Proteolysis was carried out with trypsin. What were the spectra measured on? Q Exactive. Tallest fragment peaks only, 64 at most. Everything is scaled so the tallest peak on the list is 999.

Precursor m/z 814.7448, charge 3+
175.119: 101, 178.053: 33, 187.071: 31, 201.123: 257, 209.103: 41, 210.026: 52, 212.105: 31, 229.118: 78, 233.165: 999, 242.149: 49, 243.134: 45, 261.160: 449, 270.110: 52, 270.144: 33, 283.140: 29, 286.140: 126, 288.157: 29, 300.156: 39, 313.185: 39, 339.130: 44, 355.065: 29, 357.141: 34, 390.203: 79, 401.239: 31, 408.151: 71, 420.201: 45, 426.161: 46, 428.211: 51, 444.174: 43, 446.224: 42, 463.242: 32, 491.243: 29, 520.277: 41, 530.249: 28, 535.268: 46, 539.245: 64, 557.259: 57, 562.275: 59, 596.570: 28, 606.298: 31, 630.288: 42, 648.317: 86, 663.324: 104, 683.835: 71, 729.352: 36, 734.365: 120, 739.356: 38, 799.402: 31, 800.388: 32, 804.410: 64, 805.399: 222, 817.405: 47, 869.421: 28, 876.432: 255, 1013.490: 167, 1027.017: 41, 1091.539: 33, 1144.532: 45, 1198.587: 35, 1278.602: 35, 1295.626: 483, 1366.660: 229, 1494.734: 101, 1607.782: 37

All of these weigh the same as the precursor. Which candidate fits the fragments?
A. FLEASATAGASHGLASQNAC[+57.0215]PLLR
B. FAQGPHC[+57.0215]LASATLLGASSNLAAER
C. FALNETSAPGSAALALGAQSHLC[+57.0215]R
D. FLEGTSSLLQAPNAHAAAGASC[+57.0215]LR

Choose D, FLEGTSSLLQAPNAHAAAGASC[+57.0215]LR. Counting the matched b and y ions gives 6 for A, 2 for B, 2 for C and 19 for D.

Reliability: 0.99
Fragment ions: 175.12 -> y1 | 187.07 -> int EG | 201.12 -> int SL | 209.10 -> int AH | 233.17 -> a2 | 242.15 -> int LQ | 243.13 -> int LE | 261.16 -> b2 | 270.14 -> int SSL-H2O | 283.14 -> int APN | 288.16 -> int SSL | 300.16 -> int LEG | 313.19 -> int LQA | 390.20 -> b3 | 401.24 -> int SSLL | 420.20 -> int PNAH | 535.27 -> y4 | 562.28 -> int PNAHAA | 606.30 -> y5 | 648.32 -> y13^2+ | 663.32 -> y6 | 683.84 -> y14^2+ | 734.37 -> y7 | 739.36 -> y15-NH3^2+ | 804.41 -> y16^2+ | 805.40 -> y8 | 817.41 -> b8-H2O | 876.43 -> y9 | 1013.49 -> y10 | 1027.02 -> y21^2+ | 1091.54 -> y22^2+ | 1198.59 -> y12 | 1278.60 -> y13-NH3 | 1295.63 -> y13 | 1366.66 -> y14 | 1494.73 -> y15
Likely interfering peptide: DLGLSYTRPLQENEKKQLSEQAVYYER/4 at m/z 815.17, with 229.12 -> b2 | 286.14 -> b3 | 630.29 -> y4 | 729.35 -> y5 | 800.39 -> y6 | 1144.53 -> y9